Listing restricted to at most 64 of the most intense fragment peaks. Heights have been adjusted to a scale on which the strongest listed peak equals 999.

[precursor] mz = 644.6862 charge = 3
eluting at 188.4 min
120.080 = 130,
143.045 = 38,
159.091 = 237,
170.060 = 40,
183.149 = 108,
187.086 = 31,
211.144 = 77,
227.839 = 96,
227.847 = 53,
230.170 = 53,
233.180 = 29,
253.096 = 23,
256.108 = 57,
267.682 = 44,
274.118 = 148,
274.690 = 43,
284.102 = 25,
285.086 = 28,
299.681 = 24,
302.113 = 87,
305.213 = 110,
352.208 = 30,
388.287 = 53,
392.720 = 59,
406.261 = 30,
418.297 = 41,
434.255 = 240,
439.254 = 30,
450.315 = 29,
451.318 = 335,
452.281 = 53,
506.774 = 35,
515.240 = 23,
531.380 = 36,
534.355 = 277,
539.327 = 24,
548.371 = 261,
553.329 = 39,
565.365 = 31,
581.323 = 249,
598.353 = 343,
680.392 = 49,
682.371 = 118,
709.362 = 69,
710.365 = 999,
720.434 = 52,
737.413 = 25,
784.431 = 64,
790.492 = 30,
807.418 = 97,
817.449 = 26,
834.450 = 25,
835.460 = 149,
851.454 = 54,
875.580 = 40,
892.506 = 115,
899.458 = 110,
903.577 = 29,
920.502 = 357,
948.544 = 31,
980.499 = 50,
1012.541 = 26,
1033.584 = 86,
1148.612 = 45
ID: [TMTpro]-EFEPLLN[Deamidated]WM[Oxidation]K[TMTpro] (0.99)
PTMs: a TMTpro tag on the N-terminus, deamidation on N7, oxidation on M9 and a TMTpro tag on K10; Formula: C78[13C]14H140N14[15N]4O24S; Backbone bonds with an ion: 9 of 9; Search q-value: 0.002; Source protein: Endoplasmin (HSP90B1, P14625); Protein positions: 614-623; Taxon: Homo sapiens; Neutral mass: 1931.037 Da
Marked peaks: 451.318 = y1+, 598.353 = y2+, 299.681 = y2++, 784.431 = y3+, 392.720 = y3++, 899.458 = y4+, 1012.541 = y5+, 506.774 = y5++, 434.255 = b1+, 581.323 = b2+, 710.365 = b3+, 807.418 = b4+, 920.502 = b5+, 1033.584 = b6+, 1148.612 = b7+, 534.355 = y2-CH4SO+, 267.682 = y2-CH4SO++, 720.434 = y3-CH4SO+, 835.460 = y4-CH4SO+, 948.544 = y5-CH4SO+, 406.261 = a1+, 553.329 = a2+, 682.371 = a3+, 892.506 = a5+, 183.149 = internal PL-CO, 211.144 = internal PL, 274.118 = internal N[Deamidated]W-CO, 302.113 = internal N[Deamidated]W, 439.254 = internal PLLN[Deamidated], 120.080 = Imm-F, 159.091 = Imm-W, 305.213 = whole tag

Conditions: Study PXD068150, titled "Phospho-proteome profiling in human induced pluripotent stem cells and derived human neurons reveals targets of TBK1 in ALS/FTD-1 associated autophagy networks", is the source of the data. Species of origin: Homo sapiens. Cell pellets lysed in guanidine HCl, reduced, alkylated, LysC/trypsin digested, TMTpro 18-plex labelled and pooled; TiO2 phosphopeptide enrichment with flow-through kept; high-pH reversed-phase fractionation; Orbitrap LC-MS/MS with HCD MS2. Sample conditions: method: TMTpro 18-plex, Orbitrap HCD MS2. The proteins had been digested by trypsin. Note that fragmentation was by HCD.